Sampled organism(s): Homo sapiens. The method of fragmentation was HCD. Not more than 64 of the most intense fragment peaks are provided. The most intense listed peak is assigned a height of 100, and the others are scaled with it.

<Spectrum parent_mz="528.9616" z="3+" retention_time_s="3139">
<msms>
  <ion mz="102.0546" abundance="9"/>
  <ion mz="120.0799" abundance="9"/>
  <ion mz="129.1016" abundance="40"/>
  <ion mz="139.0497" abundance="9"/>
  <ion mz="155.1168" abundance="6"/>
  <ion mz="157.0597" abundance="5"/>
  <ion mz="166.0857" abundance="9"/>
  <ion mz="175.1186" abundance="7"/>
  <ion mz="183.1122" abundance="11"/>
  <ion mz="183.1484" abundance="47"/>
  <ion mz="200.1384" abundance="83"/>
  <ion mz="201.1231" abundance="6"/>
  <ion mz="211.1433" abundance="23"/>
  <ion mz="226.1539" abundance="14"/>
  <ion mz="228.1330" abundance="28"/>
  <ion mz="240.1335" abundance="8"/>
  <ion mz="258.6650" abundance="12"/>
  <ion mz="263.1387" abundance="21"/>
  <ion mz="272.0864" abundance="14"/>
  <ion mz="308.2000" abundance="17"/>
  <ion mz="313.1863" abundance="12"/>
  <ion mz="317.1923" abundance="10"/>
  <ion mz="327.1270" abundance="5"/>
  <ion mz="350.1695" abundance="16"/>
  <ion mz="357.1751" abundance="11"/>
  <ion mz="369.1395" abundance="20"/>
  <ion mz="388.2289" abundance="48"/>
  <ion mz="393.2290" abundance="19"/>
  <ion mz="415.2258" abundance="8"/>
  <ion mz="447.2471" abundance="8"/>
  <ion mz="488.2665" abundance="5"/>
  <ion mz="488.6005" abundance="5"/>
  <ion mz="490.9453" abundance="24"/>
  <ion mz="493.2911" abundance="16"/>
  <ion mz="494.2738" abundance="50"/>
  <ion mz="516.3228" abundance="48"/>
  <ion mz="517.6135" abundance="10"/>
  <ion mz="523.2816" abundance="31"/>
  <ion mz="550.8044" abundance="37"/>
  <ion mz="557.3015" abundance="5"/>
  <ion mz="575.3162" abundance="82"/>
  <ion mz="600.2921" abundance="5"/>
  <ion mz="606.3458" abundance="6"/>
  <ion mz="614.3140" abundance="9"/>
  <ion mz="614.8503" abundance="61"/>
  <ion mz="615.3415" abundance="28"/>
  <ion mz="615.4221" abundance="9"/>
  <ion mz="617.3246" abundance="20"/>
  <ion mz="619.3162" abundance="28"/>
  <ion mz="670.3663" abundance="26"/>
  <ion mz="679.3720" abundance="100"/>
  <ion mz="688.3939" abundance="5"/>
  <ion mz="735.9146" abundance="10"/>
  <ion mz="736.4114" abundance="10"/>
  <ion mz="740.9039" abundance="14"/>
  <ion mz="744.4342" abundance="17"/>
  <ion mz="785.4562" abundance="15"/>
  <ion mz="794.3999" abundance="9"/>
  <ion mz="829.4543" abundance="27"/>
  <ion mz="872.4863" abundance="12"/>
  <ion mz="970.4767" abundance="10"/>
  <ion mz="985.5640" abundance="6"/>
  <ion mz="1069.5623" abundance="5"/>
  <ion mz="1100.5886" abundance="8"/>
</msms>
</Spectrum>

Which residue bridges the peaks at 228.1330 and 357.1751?
Between the peaks lies a gap of 129.0421, matching glutamate (E), for which the residue mass is 129.0426.

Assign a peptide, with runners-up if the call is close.
NLEKDLQEVKAAAR
Estimated confidence: 0.99
Also possible: none

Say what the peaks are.
679.3720 y12++, 200.1384 a2, 614.8503 y11++, 388.2289 y4, 516.3228 y5, 550.8044 y10++, 523.2816 p-NH3+++, 228.1330 b2, 670.3663 b12++, 490.9453 y13+++, 744.4342 y7, 308.2000 y6++, 493.2911 y9++, 258.6650 y5++, 872.4863 y8, 357.1751 b3, 970.4767 b8, 736.4114 y13++ M+1, 735.9146 y13++, 317.1923 y3, 102.0546 imm. E, 1100.5886 y10, 175.1186 y1, 985.5640 y9, 606.3458 y11-NH3++, 600.2921 b5